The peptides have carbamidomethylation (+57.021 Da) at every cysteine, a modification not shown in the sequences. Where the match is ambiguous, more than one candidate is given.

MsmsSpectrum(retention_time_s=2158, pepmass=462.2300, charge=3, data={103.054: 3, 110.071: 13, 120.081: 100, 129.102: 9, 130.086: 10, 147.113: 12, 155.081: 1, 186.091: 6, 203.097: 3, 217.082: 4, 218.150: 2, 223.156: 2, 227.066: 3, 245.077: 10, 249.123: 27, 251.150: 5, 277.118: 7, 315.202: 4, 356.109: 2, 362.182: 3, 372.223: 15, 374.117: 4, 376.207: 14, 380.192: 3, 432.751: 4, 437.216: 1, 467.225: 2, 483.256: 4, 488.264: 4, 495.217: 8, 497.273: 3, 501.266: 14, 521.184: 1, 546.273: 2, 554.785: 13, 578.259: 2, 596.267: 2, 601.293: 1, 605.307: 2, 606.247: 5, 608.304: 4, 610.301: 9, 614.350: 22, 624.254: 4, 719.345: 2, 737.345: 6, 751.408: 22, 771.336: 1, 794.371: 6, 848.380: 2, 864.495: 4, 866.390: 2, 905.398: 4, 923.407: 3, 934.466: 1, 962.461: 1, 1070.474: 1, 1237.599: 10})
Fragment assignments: 110.071 imm(H); 120.081 imm(F); 129.102 y1-H2O; 130.086 y1-NH3; 147.113 y1; 155.081 int GP; 217.082 int ED-CO; 218.150 y2; 223.156 int LH-CO; 227.066 int ED-H2O; 245.077 int ED; 249.123 a2; 251.150 int LH; 277.118 b2; 315.202 y3; 356.109 int EDE-H2O; 362.182 int ELH-H2O; 372.223 y4; 374.117 int EDE; 376.207 y7++; 380.192 int ELH; 432.751 y8++; 437.216 int HIEG; 483.256 y5-H2O; 488.264 y9-H2O++; 495.217 int DELH; 497.273 y9++; 501.266 y5; 521.184 b4; 546.273 y10-NH3++; 554.785 y10++; 610.301 y11-H2O++; 614.350 y6; 751.408 y7; 771.336 b6; 864.495 y8; 1070.474 b9; 1237.599 y11
Hits:
  FEDELHIEGPAK | very high
PTMs: none
Molecular formula: C62H93N15O21
Monoisotopic mass: 1383.6670 Da
Mass error: +0.8 ppm
Share of listed intensity explained: 86%
Bond coverage: 11 of 11
Protein match: Methyltransferase (SMACR_07006, A0A8S8ZRQ7)
Position in protein: 171-182
Species: Sordaria macrospora

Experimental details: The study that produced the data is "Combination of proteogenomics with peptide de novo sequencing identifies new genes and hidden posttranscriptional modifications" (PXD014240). The sample comes from Sordaria macrospora. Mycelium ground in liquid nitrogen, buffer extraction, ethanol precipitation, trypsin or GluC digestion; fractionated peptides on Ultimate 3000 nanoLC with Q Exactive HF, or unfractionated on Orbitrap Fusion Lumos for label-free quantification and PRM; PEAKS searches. Experimental condition: strain: R19027 (wild type); genotype: wild type; genome: PRJNA391581; material: mycelium; time: 7 days; medium: BMM liquid medium; method: trypsin digestion, pH 8. Protease used: trypsin.